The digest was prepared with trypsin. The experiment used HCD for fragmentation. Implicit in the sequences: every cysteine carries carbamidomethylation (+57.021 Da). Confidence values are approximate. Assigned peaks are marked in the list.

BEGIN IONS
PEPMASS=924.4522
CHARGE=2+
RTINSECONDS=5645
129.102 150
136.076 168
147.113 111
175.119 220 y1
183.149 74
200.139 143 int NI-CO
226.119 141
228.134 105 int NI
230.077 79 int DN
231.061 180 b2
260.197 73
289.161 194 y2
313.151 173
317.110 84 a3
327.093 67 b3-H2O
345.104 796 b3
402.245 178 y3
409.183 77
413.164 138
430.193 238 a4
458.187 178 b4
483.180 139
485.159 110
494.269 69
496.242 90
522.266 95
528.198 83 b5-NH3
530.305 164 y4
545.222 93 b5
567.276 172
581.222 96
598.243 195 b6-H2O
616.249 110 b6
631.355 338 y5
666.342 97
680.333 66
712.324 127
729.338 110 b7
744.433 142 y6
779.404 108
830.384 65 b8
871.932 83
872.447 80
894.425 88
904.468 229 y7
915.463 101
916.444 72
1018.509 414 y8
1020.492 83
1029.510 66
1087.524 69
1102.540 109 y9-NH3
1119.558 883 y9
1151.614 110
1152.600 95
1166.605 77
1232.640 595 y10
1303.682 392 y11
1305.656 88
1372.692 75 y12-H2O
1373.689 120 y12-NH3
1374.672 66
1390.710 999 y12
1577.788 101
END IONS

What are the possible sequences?
DDNISALTNCITQLNR - 99%